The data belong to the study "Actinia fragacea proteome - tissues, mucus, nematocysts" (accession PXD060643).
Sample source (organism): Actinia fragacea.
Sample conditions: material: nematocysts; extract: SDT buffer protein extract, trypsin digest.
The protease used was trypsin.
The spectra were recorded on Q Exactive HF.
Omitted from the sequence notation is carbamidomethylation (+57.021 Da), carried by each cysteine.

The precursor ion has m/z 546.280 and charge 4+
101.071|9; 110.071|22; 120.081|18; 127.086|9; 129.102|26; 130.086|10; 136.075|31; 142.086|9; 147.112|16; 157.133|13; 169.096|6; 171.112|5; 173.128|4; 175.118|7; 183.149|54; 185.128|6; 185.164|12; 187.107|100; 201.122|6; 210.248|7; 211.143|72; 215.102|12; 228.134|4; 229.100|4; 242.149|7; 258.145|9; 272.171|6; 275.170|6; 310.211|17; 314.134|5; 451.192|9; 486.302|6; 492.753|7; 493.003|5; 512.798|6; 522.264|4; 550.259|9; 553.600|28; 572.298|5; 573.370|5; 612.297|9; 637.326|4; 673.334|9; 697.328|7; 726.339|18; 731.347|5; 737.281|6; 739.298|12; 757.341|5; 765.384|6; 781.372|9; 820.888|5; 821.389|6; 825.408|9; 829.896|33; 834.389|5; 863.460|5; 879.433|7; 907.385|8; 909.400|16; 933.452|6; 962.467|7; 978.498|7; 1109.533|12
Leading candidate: DVPLVPTDHVFHVNSSYQK
Probability correct: 0.99
Elemental formula: C99H148N26O30; Measured neutral mass: 2181.091 Da; Residues whose order the peaks leave open: D1-V2, P3-L4, T7-D8, H9-V10, S15-Y17
Fragment matches:
mz,ion
187.107,a2
211.143,int(PL)
183.149,int(PL-CO)
829.896,y14 2+
136.075,Y immonium
553.600,y14 3+
129.102,y1-H2O
110.071,H immonium
726.339,y6
120.081,F immonium
310.211,int(VPL)
147.112,y1
1109.533,y9
215.102,b2
130.086,y1-NH3
550.259,int(PTDHV)
825.408,y7
451.192,int(PTDH)
612.297,y5
258.145,y2-NH3
101.071,Q immonium
781.372,y13 2+
673.334,y11 2+
879.433,y15 2+
492.753,y17 4+
962.467,y8
697.328,int(PTDHVF)
821.389,y14-NH3 2+
275.170,y2
493.003,y17 4+ M+1
314.134,int(PTD)
820.888,y14-H2O 2+